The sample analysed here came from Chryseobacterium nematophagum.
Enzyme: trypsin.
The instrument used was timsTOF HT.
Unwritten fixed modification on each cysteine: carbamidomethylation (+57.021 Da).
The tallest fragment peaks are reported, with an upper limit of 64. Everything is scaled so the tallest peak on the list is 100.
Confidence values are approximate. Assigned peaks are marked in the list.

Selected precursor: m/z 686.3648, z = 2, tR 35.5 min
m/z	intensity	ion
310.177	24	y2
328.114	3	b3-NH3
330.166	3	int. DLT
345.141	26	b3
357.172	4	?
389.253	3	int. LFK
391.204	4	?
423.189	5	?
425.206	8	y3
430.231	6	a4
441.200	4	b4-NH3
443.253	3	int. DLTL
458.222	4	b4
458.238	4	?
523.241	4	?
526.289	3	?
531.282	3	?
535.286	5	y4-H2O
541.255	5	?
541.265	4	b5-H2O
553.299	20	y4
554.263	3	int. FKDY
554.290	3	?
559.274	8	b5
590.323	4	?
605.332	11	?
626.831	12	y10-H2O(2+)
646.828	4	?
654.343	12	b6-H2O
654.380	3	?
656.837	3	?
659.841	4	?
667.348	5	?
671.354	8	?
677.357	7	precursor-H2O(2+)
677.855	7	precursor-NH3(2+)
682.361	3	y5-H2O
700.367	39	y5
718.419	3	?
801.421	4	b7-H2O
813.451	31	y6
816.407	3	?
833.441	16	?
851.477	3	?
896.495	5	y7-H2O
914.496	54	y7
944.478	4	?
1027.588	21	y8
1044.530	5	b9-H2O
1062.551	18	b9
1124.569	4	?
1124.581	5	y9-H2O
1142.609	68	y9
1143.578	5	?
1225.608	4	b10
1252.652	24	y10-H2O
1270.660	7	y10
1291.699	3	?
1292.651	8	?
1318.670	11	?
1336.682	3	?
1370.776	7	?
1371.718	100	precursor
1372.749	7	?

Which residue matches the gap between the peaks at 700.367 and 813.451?
Gap of 113.084 observed, consistent with residue mass 113.084 for leucine or isoleucine (L/I).

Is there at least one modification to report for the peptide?
None.

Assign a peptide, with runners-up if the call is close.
{"TQDLTLFKDYK": "secure"}

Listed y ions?
y2, y3, y4, y5, y6, y7, y8, y9 and y10.